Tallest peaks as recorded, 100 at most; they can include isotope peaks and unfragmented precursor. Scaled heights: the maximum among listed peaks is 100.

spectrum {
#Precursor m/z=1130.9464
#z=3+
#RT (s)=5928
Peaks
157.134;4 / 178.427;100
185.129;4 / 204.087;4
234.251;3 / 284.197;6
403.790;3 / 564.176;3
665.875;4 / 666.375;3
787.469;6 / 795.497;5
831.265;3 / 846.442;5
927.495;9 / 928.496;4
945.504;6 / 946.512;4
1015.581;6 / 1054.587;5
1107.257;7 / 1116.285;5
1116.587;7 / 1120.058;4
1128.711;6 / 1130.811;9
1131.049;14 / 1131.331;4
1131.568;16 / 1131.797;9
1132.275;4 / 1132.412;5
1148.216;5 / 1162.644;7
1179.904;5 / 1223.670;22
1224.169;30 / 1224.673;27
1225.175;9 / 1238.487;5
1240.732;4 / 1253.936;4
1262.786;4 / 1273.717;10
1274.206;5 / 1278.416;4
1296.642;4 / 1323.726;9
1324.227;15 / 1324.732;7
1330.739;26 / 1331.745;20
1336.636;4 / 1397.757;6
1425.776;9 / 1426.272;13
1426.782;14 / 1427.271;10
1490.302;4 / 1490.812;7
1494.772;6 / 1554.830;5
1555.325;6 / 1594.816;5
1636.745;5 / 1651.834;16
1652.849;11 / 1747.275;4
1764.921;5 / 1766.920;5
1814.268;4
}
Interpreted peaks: y7+ (787.469), y9+ +EV (1015.581), y10+ +F (1162.644), y12+ +PA (1330.739), y12++ (665.875), y14+ +TM[Dioxidation] (1594.816), y15+ +G (1651.834), y16+ +L (1764.921), y22++ (1223.670), y24++ +TV (1323.726), y26++ +GF (1425.776), b2+ +AL (185.129), b3+ +V (284.197), b8+ (846.442), b9+ +V (945.504), b9-H2O+ (927.495), a2+ (157.134), y12++ isotope (666.375), b9-H2O+ isotope (928.496), b9+ isotope (946.512), y22++ isotope (1224.169), y22++ 2nd isotope (1224.673), y22++ 3rd isotope (1225.175), y24++ isotope (1324.227), y24++ 2nd isotope (1324.732), y12+ isotope (1331.745), y26++ isotope (1426.272), y26++ 2nd isotope (1426.782), y26++ 3rd isotope (1427.271), y15+ isotope (1652.849)
Interpretation: ALVEQGFTVPEIKTILGTM[Dioxidation]PAFEVSLQALQK (prob. 40%)
Precursor neutral mass: 3389.817 Da

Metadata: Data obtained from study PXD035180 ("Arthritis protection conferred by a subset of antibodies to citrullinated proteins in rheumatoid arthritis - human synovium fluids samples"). The sample was prepared from Homo sapiens. Sample conditions: material: synovial fluid, immunoprecipitated; clinical group: rheumatoid arthritis. Cleavage enzyme: trypsin. The peptide ions were fragmented by HCD; the mass spectrometer was Orbitrap Fusion Lumos.